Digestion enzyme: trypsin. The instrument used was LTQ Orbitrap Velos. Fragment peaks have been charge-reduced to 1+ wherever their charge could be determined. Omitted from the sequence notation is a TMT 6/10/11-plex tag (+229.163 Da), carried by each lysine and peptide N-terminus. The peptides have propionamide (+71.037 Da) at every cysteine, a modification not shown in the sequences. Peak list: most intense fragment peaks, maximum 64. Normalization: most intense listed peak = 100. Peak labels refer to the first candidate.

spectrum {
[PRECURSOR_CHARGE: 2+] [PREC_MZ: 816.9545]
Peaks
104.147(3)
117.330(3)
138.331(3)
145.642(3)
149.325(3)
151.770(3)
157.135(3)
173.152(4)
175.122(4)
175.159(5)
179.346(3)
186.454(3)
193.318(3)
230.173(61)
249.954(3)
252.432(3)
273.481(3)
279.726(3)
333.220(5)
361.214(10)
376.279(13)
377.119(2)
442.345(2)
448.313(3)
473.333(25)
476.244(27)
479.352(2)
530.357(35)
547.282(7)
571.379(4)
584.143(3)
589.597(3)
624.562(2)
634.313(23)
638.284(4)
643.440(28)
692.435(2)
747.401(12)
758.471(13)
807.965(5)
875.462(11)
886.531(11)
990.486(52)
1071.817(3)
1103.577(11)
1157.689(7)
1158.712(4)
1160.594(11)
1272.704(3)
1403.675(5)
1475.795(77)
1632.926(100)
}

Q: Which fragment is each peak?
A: 376.279 -> y1, 473.333 -> y2, 530.357 -> y3, 643.440 -> y4, 758.471 -> y5, 886.531 -> y6, 1157.689 -> y9, 1272.704 -> y10, 361.214 -> b1, 476.244 -> b2, 547.282 -> b3, 634.313 -> b4, 747.401 -> b5, 875.462 -> b6, 990.486 -> b7, 1103.577 -> b8, 1160.594 -> b9, 333.220 -> a1, 807.965 -> parent-H2O^2+, 1632.926 -> parent, 230.173 -> tag ion

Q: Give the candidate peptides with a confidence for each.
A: MDASIQDLGPK (confidence 99%)

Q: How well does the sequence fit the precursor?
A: Theory gives m/z 816.9552; the error is then -0.9 ppm.

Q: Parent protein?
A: TBC1 domain family member 24 (Tbc1d24, Q3UUG6), residues 15 to 25.

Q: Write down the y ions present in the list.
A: y1, y2, y3, y4, y5, y6, y9 and y10.